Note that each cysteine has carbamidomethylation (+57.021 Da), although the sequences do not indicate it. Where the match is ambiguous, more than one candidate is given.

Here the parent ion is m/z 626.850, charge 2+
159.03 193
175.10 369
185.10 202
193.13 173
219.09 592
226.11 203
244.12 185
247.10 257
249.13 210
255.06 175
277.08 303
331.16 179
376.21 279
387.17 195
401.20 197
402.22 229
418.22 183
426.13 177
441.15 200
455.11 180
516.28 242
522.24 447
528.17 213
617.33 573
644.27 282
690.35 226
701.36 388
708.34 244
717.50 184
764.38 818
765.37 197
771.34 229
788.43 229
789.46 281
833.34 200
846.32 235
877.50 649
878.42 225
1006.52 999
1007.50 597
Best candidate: VFELFTEVIR (secure)
Modifications: none; Protein match: Peptidase M16-like (Tery_2774, Q110W7); Organism: Trichodesmium erythraeum; Measured neutral mass: 1251.685 Da
Ions assigned: 175.10 y1 | 219.09 a2 | 247.10 b2 | 376.21 b3 | 387.17 y3 | 516.28 y4 | 617.33 y5 | 764.38 y6 | 765.37 y6 13C | 877.50 y7 | 878.42 y7 13C | 1006.52 y8 | 1007.50 y8 13C

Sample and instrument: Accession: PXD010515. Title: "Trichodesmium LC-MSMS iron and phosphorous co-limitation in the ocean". Sample: Trichodesmium erythraeum IMS101. Conditions of this sample: strain: IMS101. The protease here was trypsin. Spectra were acquired on Orbitrap Fusion. Expect fragment mass errors of up to 0.5 m/z.